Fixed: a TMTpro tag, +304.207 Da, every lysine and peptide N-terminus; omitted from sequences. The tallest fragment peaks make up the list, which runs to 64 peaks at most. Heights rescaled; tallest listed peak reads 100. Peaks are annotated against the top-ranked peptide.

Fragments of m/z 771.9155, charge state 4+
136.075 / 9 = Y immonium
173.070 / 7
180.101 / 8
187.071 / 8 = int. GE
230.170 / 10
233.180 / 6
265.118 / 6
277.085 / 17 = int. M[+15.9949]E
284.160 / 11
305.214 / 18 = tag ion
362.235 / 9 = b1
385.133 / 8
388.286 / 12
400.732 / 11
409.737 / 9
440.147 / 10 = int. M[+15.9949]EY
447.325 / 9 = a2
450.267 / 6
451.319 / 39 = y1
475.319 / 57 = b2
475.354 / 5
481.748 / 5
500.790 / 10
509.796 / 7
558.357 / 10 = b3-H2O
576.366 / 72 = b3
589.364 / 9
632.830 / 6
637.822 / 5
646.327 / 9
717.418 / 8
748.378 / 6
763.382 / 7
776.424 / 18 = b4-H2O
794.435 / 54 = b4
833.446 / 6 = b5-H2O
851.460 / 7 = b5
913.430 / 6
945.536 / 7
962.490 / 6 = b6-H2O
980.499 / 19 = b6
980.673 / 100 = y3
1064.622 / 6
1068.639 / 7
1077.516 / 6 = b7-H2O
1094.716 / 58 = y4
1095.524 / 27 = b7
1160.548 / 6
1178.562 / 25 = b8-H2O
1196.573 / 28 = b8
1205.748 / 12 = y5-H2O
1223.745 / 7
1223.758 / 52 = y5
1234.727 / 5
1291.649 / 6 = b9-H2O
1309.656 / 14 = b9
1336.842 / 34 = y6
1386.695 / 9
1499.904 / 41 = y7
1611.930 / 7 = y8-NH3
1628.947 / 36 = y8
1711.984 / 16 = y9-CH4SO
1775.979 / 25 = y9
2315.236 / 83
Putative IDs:
* GITW[+31.9898]GEDTLM[+15.9949]EYLENPKK [90%]
Elemental formula: C119[13C]21H221N25[15N]6O43S; Error: +0.7 ppm; Bond coverage: 16 of 17; Organism: Mus musculus; Observed mass: 3083.633 Da; Stretches of unproven order: P16-K17

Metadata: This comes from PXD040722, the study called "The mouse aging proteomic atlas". Origin (species): Mus musculus. Sample conditions: strain: C57BL/6J; genotype: wild type; mixed in run: ages 6, 15, 24 and 30 months. The protease used was trypsin. Instrument for these spectra: Orbitrap Fusion Lumos.